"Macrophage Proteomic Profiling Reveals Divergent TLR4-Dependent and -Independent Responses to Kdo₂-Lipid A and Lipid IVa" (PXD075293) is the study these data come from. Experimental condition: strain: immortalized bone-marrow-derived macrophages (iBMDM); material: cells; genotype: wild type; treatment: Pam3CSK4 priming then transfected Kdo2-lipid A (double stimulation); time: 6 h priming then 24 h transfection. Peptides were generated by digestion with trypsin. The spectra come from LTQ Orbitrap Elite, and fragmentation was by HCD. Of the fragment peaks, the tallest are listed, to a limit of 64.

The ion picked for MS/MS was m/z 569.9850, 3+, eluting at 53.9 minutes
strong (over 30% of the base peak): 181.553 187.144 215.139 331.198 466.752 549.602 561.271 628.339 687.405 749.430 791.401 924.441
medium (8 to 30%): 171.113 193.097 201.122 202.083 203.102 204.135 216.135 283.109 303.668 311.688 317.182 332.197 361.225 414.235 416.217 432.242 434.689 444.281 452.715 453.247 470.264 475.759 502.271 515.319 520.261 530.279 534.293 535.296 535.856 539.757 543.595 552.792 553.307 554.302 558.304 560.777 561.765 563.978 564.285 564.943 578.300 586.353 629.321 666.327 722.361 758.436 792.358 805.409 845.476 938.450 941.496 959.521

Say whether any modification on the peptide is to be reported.
None.

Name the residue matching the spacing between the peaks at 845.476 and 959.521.
For a gap of 114.045, the match is asparagine (N), with residue mass 114.043.

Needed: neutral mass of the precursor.
Subtract 1.00728 from the m/z and multiply the result by 3: 1706.933 Da.

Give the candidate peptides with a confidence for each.
TPRPTPVNSATAALPSK, firm

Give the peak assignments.
171.11 -> a2, 216.14 -> y2-H2O, 331.20 -> y3, 414.24 -> y9-H2O^2, 432.24 -> b8^2, 444.28 -> y4, 466.75 -> b9-H2O^2, 475.76 -> b9^2, 502.27 -> b10-H2O^2, 515.32 -> y5, 535.30 -> b5-H2O, 552.79 -> b11-H2O^2, 553.31 -> b5, 563.98 -> p-H2O^3, 586.35 -> y6, 687.41 -> y7, 749.43 -> b7, 758.44 -> y8, 845.48 -> y9, 941.50 -> y10-H2O, 959.52 -> y10